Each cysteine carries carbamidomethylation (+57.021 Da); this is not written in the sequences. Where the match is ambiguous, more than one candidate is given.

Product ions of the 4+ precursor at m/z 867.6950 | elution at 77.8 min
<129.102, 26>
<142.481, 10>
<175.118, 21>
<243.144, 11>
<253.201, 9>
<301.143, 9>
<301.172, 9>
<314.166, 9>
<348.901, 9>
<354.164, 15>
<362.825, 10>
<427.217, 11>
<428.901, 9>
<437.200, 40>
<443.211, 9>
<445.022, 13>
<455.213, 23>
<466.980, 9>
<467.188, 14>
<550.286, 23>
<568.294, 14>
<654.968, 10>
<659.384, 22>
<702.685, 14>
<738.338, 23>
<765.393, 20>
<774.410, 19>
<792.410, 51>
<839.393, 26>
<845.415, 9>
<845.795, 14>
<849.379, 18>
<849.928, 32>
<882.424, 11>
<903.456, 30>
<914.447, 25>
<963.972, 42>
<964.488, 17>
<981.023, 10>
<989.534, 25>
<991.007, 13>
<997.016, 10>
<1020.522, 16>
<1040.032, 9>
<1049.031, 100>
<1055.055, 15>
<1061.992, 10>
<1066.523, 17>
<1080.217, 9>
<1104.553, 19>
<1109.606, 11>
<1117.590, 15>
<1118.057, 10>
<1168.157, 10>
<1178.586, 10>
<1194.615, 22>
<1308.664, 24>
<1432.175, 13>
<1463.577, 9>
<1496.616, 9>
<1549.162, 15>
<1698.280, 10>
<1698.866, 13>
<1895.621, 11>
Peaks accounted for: 175.12 -> y1 | 243.14 -> int KN | 443.21 -> int LEAE | 659.38 -> y5 | 774.41 -> y6 | 792.41 -> y12^2+ | 849.93 -> y13^2+ | 903.46 -> y7 | 914.45 -> y14^2+ | 963.97 -> y15^2+ | 1020.52 -> y16^2+ | 1040.03 -> y17-18^2+ | 1049.03 -> y17^2+ | 1066.52 -> y8 | 1104.55 -> y18-17^2+ | 1194.62 -> y9 | 1308.66 -> y10 | 1698.87 -> y13
Peptide call: KLKLEAELGNM(ox)QGLVEDFKNKYEDEINKR (prob. 90%)
Mods: oxidation on M11 | Mass error: -7.4 ppm | Observed mass: 3466.751 Da | Stretches of unproven order: K1-Q12, F18-K19, E25-K28

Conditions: Sample source (organism): Homo sapiens. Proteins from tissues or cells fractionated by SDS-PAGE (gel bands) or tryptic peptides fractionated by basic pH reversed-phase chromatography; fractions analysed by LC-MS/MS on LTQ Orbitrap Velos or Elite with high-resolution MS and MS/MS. Conditions of this sample: clinical group: histologically normal; time: fetal; material: heart; extract: basic reversed-phase peptide fractionation; method: basic reversed-phase fractionation, LTQ Orbitrap Elite; fraction: 25. Fragmented using HCD.